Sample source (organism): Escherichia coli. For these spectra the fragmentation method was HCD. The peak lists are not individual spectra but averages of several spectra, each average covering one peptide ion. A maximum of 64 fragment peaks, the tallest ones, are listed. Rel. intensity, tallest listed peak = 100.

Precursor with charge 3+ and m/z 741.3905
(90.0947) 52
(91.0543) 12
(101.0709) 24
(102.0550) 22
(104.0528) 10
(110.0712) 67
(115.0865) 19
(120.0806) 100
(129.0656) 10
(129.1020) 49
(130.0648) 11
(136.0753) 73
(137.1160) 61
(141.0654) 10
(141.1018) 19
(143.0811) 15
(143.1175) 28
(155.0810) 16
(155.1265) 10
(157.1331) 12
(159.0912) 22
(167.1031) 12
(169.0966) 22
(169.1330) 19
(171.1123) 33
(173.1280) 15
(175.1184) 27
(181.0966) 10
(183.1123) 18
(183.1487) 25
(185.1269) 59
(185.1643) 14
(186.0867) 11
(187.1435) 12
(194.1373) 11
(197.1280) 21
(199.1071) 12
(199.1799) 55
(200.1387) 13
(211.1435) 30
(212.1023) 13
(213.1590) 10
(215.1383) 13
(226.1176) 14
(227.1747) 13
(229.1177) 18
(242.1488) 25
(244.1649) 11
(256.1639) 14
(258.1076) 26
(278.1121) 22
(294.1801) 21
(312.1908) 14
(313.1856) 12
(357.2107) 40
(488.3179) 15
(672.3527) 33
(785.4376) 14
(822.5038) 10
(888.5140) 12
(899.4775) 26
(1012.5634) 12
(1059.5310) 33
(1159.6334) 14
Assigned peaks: 185.1269 = y_1 +R(+10.01), 256.1639 = y_2 +A, 357.2107 = y_3 +T, 672.3527 = y_6 +SLD, 785.4376 = y_7 +I, 899.4775 = y_8 +N, 1012.5634 = y_9 +I, 1159.6334 = y_10 +F, 227.1747 = b_2 +LL, 199.1799 = a_2, 102.0550 = immonium E, 110.0712 = immonium H, 120.0806 = immonium F
Likeliest peptide: LLDDGK(+8.01)EHFFINISLDTAR(+10.01) [0.99]
PTMs: a heavy SILAC label on K6 and a heavy SILAC label on R19 | Formula: C87[13C]12H154N20[15N]6O31 | Intensity explained: 31% | Cleavages seen: 9 of 18 | Residues whose order the peaks leave open: D3-F9, S14-D16